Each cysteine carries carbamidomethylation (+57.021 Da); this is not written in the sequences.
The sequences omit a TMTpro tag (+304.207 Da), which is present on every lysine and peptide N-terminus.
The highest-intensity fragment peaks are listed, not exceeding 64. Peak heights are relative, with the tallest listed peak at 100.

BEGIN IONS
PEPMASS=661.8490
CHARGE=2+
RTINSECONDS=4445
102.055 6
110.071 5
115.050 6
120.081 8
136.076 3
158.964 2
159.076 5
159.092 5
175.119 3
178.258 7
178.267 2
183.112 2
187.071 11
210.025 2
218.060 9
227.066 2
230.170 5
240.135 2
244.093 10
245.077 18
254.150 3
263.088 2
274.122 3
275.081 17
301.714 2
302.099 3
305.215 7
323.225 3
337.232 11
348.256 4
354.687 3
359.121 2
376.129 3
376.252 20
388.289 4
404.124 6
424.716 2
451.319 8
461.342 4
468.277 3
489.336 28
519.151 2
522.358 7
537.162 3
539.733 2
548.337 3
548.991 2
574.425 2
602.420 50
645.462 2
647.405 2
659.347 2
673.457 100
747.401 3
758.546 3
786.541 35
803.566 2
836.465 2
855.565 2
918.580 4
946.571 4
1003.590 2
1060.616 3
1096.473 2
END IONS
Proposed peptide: ALLALCGGED
Chance of being right: 99%
Share of listed intensity explained: 76% | From protein: Annexin A6 (Anxa6, P14824) | Organism: Mus musculus | Precursor neutral mass: 1321.683 Da
Assigned peaks:
m/z 102.055: immonium E
m/z 115.050: int GG
m/z 159.076: int GE-CO
m/z 187.071: int GE
m/z 218.060: int CG
m/z 244.093: int GGE
m/z 245.077: y2-H2O+
m/z 263.088: y2+
m/z 274.122: int LC
m/z 275.081: int CGG
m/z 302.099: y3-H2O+
m/z 305.215: intact tag
m/z 348.256: a1+
m/z 359.121: y4-H2O+
m/z 376.252: b1+
m/z 404.124: int CGGE
m/z 461.342: a2+
m/z 489.336: b2+
m/z 519.151: y5-H2O+
m/z 537.162: y5+
m/z 574.425: a3+
m/z 602.420: b3+
m/z 645.462: a4+
m/z 673.457: b4+
m/z 758.546: a5+
m/z 786.541: b5+
m/z 918.580: a6+
m/z 946.571: b6+
m/z 1003.590: b7+
m/z 1060.616: b8+

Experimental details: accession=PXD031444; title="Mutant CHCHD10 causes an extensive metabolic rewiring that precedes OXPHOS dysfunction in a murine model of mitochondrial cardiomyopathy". This one is from Mus musculus. Sample details: material: heart. Digestion of the proteins employed trypsin. The instrument in this experiment was Orbitrap Fusion Lumos; ions were fragmented by HCD.